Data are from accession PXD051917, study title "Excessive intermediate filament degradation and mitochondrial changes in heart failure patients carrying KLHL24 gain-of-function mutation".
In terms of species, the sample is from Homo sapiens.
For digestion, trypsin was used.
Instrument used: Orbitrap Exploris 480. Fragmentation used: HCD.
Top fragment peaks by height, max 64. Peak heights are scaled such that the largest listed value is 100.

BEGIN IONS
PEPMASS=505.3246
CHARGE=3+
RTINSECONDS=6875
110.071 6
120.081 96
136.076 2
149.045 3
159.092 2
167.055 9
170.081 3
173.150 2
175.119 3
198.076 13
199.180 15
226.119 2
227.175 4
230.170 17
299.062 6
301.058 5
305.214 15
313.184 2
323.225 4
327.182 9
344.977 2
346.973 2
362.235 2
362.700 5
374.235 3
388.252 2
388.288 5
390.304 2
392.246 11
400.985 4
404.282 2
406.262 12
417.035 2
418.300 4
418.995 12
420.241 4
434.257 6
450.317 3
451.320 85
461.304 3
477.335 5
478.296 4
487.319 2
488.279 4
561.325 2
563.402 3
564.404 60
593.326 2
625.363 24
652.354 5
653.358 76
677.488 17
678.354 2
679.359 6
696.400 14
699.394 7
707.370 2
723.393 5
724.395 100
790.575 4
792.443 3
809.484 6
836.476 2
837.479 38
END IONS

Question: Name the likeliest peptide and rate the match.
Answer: [+304.2071]-SNFALLLK[+304.2071] (99%)

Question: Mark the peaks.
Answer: imm F 120.081 | internal LL-CO 199.180 | internal LL 227.175 | intact tag 305.214 | b1 392.246 | y1 451.320 | a2 478.296 | b2-H2O 488.279 | y2 564.404 | a3 625.363 | b3 653.358 | y3 677.488 | a4 696.400 | b4-NH3 707.370 | b4 724.395 | y4 790.575 | a5 809.484 | b5 837.479

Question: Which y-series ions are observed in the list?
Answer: y1, y2, y3 and y4.

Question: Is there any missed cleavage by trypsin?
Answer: It has none.